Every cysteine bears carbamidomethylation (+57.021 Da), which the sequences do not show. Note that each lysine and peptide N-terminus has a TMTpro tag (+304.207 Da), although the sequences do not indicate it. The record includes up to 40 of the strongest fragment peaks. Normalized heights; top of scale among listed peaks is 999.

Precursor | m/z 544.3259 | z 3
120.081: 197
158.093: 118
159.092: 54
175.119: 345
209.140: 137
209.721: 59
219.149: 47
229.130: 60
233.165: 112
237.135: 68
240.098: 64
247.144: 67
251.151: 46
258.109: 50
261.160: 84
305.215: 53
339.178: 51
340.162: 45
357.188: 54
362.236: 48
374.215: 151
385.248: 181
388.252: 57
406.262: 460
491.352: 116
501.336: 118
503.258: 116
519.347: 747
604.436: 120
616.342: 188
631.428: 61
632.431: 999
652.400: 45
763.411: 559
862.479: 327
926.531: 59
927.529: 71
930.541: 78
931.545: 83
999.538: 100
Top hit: TILHVFLEQAR - 0.99
Modifications: only the fixed ones; Formula: C69[13C]7H124N18[15N]2O19; Calculated monoisotopic mass: 1629.9527 Da; Share of listed intensity explained: 89%; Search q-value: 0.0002; Source protein: Long-chain fatty acid transport protein 2 (Slc27a2, P97524); Observed mass: 1629.956 Da; Order not fixed by the main ion series: Q9-A10
Identified fragments: 120.081 (imm. F) | 158.093 (y1-NH3) | 175.119 (y1) | 209.140 (int. HV-CO) | 219.149 (int. VF-CO) | 229.130 (y2-NH3) | 233.165 (int. FL-CO) | 237.135 (int. HV) | 240.098 (int. EQ-H2O) | 247.144 (int. VF) | 251.151 (int. LH) | 258.109 (int. EQ) | 261.160 (int. FL) | 305.215 (cleaved tag) | 357.188 (y3-NH3) | 374.215 (y3) | 385.248 (b4++) | 406.262 (b1) | 491.352 (a2) | 501.336 (b2-H2O) | 503.258 (y4) | 519.347 (b2) | 604.436 (a3) | 616.342 (y5) | 632.431 (b3) | 763.411 (y6) | 862.479 (y7) | 999.538 (y8)

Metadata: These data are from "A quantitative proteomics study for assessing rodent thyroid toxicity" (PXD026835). The sample comes from Rattus norvegicus. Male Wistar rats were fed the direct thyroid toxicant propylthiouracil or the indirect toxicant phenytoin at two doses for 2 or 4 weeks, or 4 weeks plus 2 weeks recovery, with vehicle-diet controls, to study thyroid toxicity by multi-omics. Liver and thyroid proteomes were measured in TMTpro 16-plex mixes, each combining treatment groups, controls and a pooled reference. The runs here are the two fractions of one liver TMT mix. The sample: strain: Wistar (RjHan:WI), male; material: liver; fraction: 1. The proteins were cleaved with trypsin. The peptide ions were fragmented by HCD; the mass spectrometer was Q Exactive HF.